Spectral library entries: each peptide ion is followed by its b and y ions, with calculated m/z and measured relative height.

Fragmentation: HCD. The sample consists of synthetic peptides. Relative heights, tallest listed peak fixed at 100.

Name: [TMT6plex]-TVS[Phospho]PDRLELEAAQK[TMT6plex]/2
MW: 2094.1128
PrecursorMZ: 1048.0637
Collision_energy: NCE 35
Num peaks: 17
331.218 29 b1
376.276 100 y1
430.286 17 b2
504.334 28 y2
575.371 22 y3
597.285 4 b3
643.885 37 y9²⁺
646.409 33 y4
749.925 48 y11²⁺
775.451 11 y5
860.429 13 b13²⁺
888.535 18 y6
1017.578 7 y7
1130.662 12 y8
1286.763 13 y9
1449.719 6 b10
1498.843 10 y11

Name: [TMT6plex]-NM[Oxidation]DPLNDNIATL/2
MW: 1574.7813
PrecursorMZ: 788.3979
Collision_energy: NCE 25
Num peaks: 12
132.102 12 y1
233.150 59 y2
304.187 16 y3
606.275 91 b3
703.328 19 b4
760.384 41 y7
816.412 94 b5
930.455 41 b6
1045.482 28 b7
1159.525 100 b8
1272.609 62 b9
1343.646 28 b10

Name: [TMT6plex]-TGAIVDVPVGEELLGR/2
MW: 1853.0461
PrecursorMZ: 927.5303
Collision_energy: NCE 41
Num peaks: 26
175.119 26 y1
232.140 10 y2
331.218 20 b1
345.224 8 y3
388.239 31 b2
458.309 25 y4
459.276 75 b3
572.361 43 b4
587.351 19 y5
671.429 15 b5
716.394 3 y6
773.415 8 y7
786.456 100 b6
872.484 4 y8
885.524 29 b7
969.536 31 y9
982.577 1 b8
1068.605 66 y10
1081.646 2 b9
1183.632 9 y11
1282.700 7 y12
1395.784 4 y13
1396.752 3 b12
1466.821 1 y14
1523.843 5 y15
1679.942 1 b15

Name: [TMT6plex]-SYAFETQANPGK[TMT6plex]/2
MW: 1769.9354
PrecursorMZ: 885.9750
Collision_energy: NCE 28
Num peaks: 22
317.202 16 b1
376.276 15 y1
433.297 4 y2
480.266 18 b2
530.350 100 y3
551.303 27 b3
644.393 25 y4
698.371 17 b4
715.430 19 y5
727.878 1 y11²⁺
827.414 27 b5
843.489 11 y6
928.461 12 b6
944.536 19 y7
1056.520 12 b7
1073.579 10 y8
1127.557 14 b8
1220.647 9 y9
1241.600 29 b9
1291.684 7 y10
1395.674 3 b11
1454.748 4 y11

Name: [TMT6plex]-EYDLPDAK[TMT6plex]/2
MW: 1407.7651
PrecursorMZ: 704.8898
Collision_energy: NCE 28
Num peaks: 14
359.213 22 b1
376.276 11 y1
447.313 68 y2
522.276 9 b2
562.340 4 y3
637.303 100 b3
659.393 53 y4
750.387 38 b4
772.477 55 y5
847.440 1 b5
887.504 7 y6
962.467 36 b6
1033.504 3 b7
1050.567 11 y7